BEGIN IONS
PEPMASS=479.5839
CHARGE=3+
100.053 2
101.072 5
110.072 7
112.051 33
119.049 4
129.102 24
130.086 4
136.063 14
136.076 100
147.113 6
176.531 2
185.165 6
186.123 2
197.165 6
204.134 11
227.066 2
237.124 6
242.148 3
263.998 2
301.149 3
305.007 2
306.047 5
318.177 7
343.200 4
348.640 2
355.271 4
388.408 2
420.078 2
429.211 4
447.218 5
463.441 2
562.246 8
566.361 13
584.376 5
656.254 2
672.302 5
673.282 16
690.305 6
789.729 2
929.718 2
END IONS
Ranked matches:
1) KIIQTYQDENGK [0.99]
Mods: none; Calculated mass: 1435.7307 Da; Matched intensity: 68%; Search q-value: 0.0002; Residues whose order the peaks leave open: K1-I3, Q4-T5
Fragment matches: [(147.11, "y1+"), (204.13, "y2+"), (318.18, "y3+"), (447.22, "y4+"), (562.25, "y5+"), (690.31, "y6+"), (355.27, "b3+"), (584.38, "b5+"), (129.10, "y1-H2O+"), (130.09, "y1-NH3+"), (186.12, "y2-H2O+"), (301.15, "y3-NH3+"), (429.21, "y4-H2O+"), (673.28, "y6-NH3+"), (566.36, "b5-H2O+"), (242.15, "internal-IQ"), (343.20, "internal-IQT"), (101.07, "imm Q"), (136.08, "imm Y")]

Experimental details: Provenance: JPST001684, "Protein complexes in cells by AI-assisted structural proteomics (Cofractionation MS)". The analysed material came from Bacillus subtilis subsp. subtilis str. 168. Sample conditions: strain: 168. Proteins were proteolysed with trypsin. Acquisition instrument: Q Exactive.